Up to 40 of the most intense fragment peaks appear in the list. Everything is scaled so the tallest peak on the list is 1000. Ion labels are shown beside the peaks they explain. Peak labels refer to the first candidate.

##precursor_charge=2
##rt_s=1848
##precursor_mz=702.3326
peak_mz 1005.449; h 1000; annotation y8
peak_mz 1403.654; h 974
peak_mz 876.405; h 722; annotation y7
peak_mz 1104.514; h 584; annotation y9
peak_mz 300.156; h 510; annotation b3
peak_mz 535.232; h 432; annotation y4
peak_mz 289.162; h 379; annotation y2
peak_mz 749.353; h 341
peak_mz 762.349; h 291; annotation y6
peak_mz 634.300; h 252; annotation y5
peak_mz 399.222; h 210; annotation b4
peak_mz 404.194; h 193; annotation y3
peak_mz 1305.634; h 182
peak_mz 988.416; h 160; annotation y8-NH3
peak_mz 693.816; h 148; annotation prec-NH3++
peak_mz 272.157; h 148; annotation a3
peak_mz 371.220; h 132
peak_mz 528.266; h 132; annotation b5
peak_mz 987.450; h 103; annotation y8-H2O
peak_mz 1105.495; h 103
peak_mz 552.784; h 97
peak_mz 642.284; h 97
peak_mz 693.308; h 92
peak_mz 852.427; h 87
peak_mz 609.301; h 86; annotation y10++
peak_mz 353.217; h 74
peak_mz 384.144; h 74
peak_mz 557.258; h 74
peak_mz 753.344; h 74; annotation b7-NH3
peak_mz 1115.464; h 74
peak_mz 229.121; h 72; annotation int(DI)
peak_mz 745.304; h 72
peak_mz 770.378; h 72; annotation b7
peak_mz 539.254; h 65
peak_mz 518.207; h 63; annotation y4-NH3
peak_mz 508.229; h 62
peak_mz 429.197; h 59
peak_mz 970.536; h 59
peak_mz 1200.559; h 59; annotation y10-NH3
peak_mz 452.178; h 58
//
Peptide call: ADIVENQVMDNR
Probability correct: 0.99
Elemental formula: C56H94N18O22S
Precursor error: -0.3 ppm
Share of listed intensity explained: 67%
Bond coverage: 9 of 11
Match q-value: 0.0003
Neutral mass: 1402.651 Da
Residues the ladder does not order: A1-D2, N11-R12

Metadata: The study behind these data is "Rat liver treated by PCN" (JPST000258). Organism: Rattus rattus. Conditions of this sample: material: liver. Digestion enzyme: trypsin. Acquisition was done on TripleTOF 5600.